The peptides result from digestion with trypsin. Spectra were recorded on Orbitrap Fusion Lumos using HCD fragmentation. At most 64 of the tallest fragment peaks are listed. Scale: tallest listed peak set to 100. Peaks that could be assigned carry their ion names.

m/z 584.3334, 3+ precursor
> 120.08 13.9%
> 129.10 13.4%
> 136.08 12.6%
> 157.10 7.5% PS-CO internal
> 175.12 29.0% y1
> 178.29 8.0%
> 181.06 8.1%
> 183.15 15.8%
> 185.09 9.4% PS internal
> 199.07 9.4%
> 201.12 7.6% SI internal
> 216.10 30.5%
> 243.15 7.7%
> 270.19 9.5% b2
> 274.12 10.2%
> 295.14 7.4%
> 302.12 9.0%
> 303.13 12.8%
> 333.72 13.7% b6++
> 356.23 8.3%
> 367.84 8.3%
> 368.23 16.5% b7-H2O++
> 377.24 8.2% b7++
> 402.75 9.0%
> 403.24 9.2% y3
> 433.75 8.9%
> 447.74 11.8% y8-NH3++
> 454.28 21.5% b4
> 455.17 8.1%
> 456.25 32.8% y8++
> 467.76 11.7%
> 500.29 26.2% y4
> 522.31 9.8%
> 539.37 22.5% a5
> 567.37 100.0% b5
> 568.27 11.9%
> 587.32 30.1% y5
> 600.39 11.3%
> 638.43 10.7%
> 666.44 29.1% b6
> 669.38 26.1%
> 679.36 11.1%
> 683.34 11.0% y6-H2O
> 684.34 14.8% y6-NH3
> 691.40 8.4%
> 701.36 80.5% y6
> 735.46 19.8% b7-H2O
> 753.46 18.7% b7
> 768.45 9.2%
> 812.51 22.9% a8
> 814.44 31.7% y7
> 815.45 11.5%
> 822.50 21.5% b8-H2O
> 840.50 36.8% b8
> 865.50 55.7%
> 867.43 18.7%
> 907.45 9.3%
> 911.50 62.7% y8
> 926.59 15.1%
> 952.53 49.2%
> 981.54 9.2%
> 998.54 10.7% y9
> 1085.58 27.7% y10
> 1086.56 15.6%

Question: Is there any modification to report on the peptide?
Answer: The answer is no.

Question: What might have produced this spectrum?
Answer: RIPSIVSSPLNSPLDR
Conf.: near certain, 99%

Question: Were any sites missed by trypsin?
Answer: It contains 1, located after R1.

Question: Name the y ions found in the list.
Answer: y1, y3, y4, y5, y6, y7, y8, y9 and y10.

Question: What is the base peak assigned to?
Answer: That's b5 at m/z 567.37, in other words the first 5 residues (RIPSI), charge 1+.